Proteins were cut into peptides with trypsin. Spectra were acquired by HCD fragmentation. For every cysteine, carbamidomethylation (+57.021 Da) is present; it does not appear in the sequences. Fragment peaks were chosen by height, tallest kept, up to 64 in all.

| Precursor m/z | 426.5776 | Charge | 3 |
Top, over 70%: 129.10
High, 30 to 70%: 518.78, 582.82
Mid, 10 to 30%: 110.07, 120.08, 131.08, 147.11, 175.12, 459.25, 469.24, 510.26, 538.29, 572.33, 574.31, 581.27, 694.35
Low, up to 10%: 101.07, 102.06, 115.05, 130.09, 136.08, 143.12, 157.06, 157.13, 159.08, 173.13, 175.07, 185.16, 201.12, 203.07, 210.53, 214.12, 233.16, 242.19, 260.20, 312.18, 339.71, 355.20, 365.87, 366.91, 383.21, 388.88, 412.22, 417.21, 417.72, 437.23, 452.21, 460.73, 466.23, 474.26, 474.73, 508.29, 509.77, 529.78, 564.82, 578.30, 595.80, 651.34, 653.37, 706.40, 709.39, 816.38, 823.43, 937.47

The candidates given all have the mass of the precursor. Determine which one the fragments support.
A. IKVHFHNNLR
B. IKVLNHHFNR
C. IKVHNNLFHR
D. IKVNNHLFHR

Pick D, IKVNNHLFHR. The number of matched b and y ions is 6 for A, 6 for B, 10 for C and 14 for D.

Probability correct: 99%
Identified fragments: {"518.78": "y8(2+)", "582.82": "y9(2+)", "175.12": "y1", "459.25": "y3", "469.24": "y7(2+)", "572.33": "y4", "510.26": "y8-NH3(2+)", "110.07": "Imm-H", "120.08": "Imm-F", "574.31": "y9-NH3(2+)", "312.18": "y2", "388.88": "y9(3+)", "460.73": "y7-NH3(2+)", "355.20": "y5(2+)", "709.39": "y5", "706.40": "b6", "937.47": "y7", "823.43": "y6", "242.19": "b2", "412.22": "y6(2+)", "214.12": "int. VN"}